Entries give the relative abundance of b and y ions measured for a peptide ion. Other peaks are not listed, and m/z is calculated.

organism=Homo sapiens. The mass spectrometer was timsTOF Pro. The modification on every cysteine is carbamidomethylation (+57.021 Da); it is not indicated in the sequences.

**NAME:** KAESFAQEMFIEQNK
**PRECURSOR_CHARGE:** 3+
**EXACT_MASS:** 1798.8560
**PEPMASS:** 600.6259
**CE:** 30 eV
peak_mz;I;annotation
329.182;33;b3
389.214;91;y3
455.229;53;y7++
518.257;61;y4
519.750;18;y8++
563.282;38;b5
631.341;96;y5
634.320;92;b6
706.332;43;b12++
762.378;33;b7
778.409;100;y6
891.421;51;b8
909.450;34;y7
1022.461;12;b9
1038.492;28;y8
1169.530;44;b10

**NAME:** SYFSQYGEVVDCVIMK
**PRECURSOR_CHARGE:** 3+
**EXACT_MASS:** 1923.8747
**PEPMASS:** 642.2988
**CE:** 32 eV
peak_mz;I;annotation
383.185;32;y6++
391.237;100;y3
398.171;26;b3
485.203;51;b4
490.306;35;y4
575.286;36;y10++
613.262;39;b5
650.336;35;y5
765.363;49;y6
864.432;34;y7
963.500;71;y8
1092.543;6;y9
1149.564;41;y10

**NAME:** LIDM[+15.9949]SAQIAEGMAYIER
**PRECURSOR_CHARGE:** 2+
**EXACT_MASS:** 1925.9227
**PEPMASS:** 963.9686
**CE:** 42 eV
peak_mz;I;annotation
227.175;76;b2
580.309;60;y4
651.346;32;y5
782.387;56;y6
839.408;44;y7
888.450;66;b8
968.451;100;y8
1039.488;85;y9
1152.572;24;y10
1280.630;47;y11
1347.628;44;b13
1351.667;60;y12
1438.699;27;y13

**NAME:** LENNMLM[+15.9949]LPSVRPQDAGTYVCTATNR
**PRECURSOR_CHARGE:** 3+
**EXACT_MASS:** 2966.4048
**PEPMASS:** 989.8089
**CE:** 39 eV
peak_mz;I;annotation
461.247;32;y4
471.220;61;b4
571.767;75;y10++
602.260;43;b5
715.344;25;b6
722.325;21;y6
821.393;35;y7
855.405;34;y15++
862.380;19;b7
904.939;53;y16++
975.464;47;b8
984.457;100;y8
992.485;37;b18++
996.981;57;y18++
1053.523;52;y19++
1072.517;35;b9
1123.551;51;b20++
1127.041;48;y20++
1142.526;40;y10
1183.583;35;y21++
1213.563;45;y11
1249.103;43;y22++
1254.090;28;b22++
1306.125;29;y23++
1328.590;33;y12
1363.146;46;y24++
1553.701;18;y14

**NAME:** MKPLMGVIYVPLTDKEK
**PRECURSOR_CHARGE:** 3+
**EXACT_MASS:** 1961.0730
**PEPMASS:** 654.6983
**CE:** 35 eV
peak_mz;I;annotation
276.155;26;y2
404.250;33;y3
415.735;41;y7++
470.280;43;b4
517.282;15;b9++
519.277;12;y4
620.325;29;y5
658.341;15;b6
681.387;19;y12++
733.409;9;y6
746.908;31;y13++
757.410;17;b7
830.462;100;y7
843.970;36;b15++
851.976;8;y15++
870.494;17;b8
929.530;20;y8
1033.557;25;b9
1092.594;11;y9
1132.626;31;b10
1205.678;12;y10
1304.746;27;y11

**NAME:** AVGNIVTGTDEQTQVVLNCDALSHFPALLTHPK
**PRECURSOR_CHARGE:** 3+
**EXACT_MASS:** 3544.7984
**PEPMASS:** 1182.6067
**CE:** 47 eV
peak_mz;I;annotation
228.134;64;b3
455.261;48;b5
554.330;46;b6
655.377;49;b7
712.399;59;b8
853.938;76;y15++
876.530;100;y8
967.501;36;y17++
1286.622;50;b13
1496.745;93;y27++
1546.280;73;y28++

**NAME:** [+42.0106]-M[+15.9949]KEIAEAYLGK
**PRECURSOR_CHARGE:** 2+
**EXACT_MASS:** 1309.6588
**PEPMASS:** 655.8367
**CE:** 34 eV
peak_mz;I;annotation
317.218;49;y3
480.282;57;y4
551.319;89;y5
560.275;100;b4
680.361;38;y6
751.398;35;y7
864.483;40;y8
993.525;49;y9
1121.620;67;y10

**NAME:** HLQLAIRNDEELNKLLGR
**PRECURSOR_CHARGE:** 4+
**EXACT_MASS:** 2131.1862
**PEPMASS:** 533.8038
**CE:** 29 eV
peak_mz;I;annotation
345.224;97;y3
379.209;25;b3
458.309;50;y4
471.790;35;y8++
492.293;46;b4
531.296;63;b9++
563.330;53;b5
586.404;100;y5
595.817;49;b10++
660.339;67;b11++
700.446;73;y6
716.881;57;b12++
773.902;43;b13++
813.531;50;y7
820.958;49;y14++
1190.628;23;b10
1319.670;45;b11

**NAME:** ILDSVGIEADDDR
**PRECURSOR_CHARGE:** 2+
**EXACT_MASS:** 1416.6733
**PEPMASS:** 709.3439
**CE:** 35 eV
peak_mz;I;annotation
429.234;82;b4
520.200;61;y4
585.324;65;b6
720.279;76;y6
833.364;66;y7
890.385;100;y8
989.453;20;y9
1076.485;76;y10
1191.512;70;y11
1304.596;76;y12

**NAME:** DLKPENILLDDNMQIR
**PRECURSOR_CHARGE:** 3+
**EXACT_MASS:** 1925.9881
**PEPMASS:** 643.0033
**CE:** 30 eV
peak_mz;I;annotation
547.302;15;y4
583.309;23;b5
661.345;28;y5
697.352;100;b6
776.372;51;y6
810.436;38;b7
891.399;20;y7
906.488;26;y15++
923.520;7;b8
1004.483;21;y8
1117.567;22;y9

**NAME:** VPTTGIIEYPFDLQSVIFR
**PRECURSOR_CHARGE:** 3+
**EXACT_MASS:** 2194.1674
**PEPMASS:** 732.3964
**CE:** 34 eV
peak_mz;I;annotation
435.271;72;y3
534.340;100;y4
569.329;47;b6
611.335;59;y10++
621.372;70;y5
682.413;88;b7
749.430;77;y6
811.456;55;b8
862.515;51;y7
974.519;97;b9
977.541;51;y8
1124.610;70;y9
1221.663;53;y10

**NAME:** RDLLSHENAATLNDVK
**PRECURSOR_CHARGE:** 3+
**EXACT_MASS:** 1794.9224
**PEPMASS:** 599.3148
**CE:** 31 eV
peak_mz;I;annotation
385.219;44;b3
426.222;57;b7++
473.254;89;y9++
498.303;50;b4
518.762;63;b9++
554.281;100;b10++
585.336;44;b5
604.805;65;b11++
661.347;30;b12++
689.383;24;y6
718.368;48;b13++
722.394;66;b6
760.420;38;y7
775.882;53;b14++
831.457;36;y8
945.500;25;y9
1074.543;44;y10
1107.554;54;b10